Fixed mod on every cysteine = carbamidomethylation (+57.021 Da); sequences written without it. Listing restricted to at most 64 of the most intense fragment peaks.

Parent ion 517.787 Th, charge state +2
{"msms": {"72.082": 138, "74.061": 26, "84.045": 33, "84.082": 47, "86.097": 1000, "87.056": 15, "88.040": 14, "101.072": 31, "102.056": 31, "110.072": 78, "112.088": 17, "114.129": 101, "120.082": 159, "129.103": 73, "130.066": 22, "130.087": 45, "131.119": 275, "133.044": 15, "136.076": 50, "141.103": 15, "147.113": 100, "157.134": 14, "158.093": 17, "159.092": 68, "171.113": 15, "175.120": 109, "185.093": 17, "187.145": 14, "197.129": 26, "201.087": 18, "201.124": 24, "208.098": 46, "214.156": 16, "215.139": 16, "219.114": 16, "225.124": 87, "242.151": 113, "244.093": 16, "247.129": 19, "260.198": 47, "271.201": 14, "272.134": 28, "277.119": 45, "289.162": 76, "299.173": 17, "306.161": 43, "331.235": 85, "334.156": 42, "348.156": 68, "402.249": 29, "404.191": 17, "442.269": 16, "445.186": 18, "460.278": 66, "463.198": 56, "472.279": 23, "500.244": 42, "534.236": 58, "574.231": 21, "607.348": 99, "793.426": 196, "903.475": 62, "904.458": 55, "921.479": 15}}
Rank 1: LQWFEALK
Estimated probability: 99%
Modified residues: none
Formula: C51H75N11O12
Explained intensity: 67%
Bonds covered: 7 of 7
Measured neutral mass: 1033.559 Da
Order not fixed by the main ion series: none
Ion assignments:
* 84.05 = imm. E-H2O
* 84.08 = imm. K-NH3
* 86.10 = imm. L/I
* 101.07 = imm. Q
* 102.06 = imm. E
* 120.08 = imm. F
* 129.10 = y1-H2O
* 130.09 = y1-NH3
* 147.11 = y1
* 159.09 = imm. W
* 201.09 = internal EA
* 214.16 = a2
* 225.12 = b2-NH3
* 242.15 = b2
* 260.20 = y2
* 277.12 = internal FE
* 306.16 = internal WF-CO
* 331.24 = y3
* 334.16 = internal WF
* 348.16 = internal FEA
* 442.27 = y4-H2O
* 445.19 = internal WFE-H2O
* 460.28 = y4
* 463.20 = internal WFE
* 534.24 = internal WFEA
* 607.35 = y5
* 793.43 = y6
* 903.48 = y7-H2O
* 904.46 = y7-NH3
* 921.48 = y7

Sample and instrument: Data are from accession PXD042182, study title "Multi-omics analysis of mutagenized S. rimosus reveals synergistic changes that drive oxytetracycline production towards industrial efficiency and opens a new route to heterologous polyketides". The sample was prepared from Streptomyces rimosus subsp. rimosus. Proteins were proteolysed with trypsin. The instrument in this experiment was Q Exactive HF. Peaks come from MaxQuant's processed lists, in which most multiply charged fragments are given as 1+.